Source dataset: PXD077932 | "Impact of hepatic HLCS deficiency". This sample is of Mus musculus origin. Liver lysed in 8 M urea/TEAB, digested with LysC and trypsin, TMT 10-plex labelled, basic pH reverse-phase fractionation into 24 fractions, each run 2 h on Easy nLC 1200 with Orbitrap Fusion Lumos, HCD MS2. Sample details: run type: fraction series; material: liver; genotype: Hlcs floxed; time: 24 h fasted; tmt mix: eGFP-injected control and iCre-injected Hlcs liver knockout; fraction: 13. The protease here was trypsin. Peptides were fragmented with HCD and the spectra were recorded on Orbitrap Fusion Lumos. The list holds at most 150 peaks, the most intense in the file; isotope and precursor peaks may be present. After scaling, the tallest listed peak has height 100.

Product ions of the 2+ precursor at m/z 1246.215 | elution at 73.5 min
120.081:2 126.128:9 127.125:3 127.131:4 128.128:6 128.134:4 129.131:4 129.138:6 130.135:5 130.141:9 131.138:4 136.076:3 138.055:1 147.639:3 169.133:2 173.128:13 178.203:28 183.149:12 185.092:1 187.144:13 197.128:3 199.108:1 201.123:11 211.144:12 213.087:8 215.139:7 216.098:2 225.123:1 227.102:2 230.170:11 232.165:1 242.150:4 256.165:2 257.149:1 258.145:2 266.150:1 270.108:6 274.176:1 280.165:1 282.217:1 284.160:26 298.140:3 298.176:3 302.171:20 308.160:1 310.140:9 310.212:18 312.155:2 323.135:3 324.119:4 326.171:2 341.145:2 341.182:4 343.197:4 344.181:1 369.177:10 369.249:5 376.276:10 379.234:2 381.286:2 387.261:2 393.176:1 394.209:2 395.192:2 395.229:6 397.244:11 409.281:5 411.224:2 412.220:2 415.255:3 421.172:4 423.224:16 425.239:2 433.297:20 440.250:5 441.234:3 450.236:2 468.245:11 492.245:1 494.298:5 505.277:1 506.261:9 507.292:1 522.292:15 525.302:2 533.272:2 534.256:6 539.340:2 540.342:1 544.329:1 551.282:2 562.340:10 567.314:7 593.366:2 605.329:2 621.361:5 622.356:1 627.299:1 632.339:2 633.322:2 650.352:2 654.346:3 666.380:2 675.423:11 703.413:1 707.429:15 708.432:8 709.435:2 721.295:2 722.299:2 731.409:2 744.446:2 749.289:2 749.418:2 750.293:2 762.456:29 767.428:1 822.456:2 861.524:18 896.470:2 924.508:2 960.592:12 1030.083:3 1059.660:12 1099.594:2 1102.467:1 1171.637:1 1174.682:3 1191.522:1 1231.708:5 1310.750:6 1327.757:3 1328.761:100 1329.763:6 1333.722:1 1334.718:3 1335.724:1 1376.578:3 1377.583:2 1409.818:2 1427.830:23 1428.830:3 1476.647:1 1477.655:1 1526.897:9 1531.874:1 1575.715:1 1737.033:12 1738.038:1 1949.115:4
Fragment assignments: 376.276 is y(1) +K[TMT6plex]; 433.297 is y(2) +G; 562.340 is y(3) +E; 675.423 is y(4) +L; 762.456 is y(5) +S; 861.524 is y(6) +V; 960.592 is y(7) +V; 1059.660 is y(8) +V; 1174.682 is y(9) +D; 1231.708 is y(10) +G; 1328.761 is y(11) +P; 1427.830 is y(12) +V; 1526.897 is y(13) +V; 1737.033 is y(15) +PI; 1949.115 is y(17) +PD; 201.123 is b(2) +SL; 302.171 is b(3) +T; 415.255 is b(4) +I; 544.329 is y(3)-H2O; 744.446 is y(5)-H2O; 1310.750 is y(11)-H2O; 1409.818 is y(12)-H2O; 1030.083 is y(18)-H2O²⁺; 284.160 is b(3)-H2O; 397.244 is b(4)-H2O; 525.302 is b(5)-H2O; 622.356 is b(6)-H2O; 173.128 is a(2); 274.176 is a(3); 387.261 is a(4); 169.133 is internal VP-CO; 183.149 is internal PI-CO; 185.092 is internal PD-CO; 187.144 is internal LT-CO; 197.128 is internal VP; 211.144 is internal PI; 213.087 is internal PD; 215.139 is internal LT; 242.150 is internal IQ; 270.108 is internal PGD; 310.140 is internal PDP; 310.212 is internal PIV; 326.171 is internal DPI; 341.145 is internal QPD; 343.197 is internal TIQ; 369.177 is internal VPGD; 409.281 is internal PIVV; 423.224 is internal PDPI; 425.239 is internal DPIV; 440.250 is internal TIQP; 468.245 is internal PGDVV; 522.292 is internal PDPIV; 567.314 is internal PGDVVV; 621.361 is internal PDPIVV; 230.170 is cleaved tag; 126.128 is reporter; 127.125 is reporter; 127.131 is reporter; 128.128 is reporter; 128.134 is reporter; 129.131 is reporter; 129.138 is reporter; 130.135 is reporter; 130.141 is reporter; 131.138 is reporter; 1329.763 is y(11) 13C; 1428.830 is y(12) 13C; 1738.038 is y(15) 13C
Best candidate: SLTIQPDPIVVPGDVVVSLEGK[TMT6plex] (high, 99%)
PTMs: a TMT 6/10/11-plex tag on K22; Explained intensity: 74%; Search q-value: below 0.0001; Protein match: Ganglioside GM2 activator (Gm2a, Q60648); Location: 50-71; Taxon: Mus musculus; Order taken from the database: S1-L2, P6-D7, P8-I9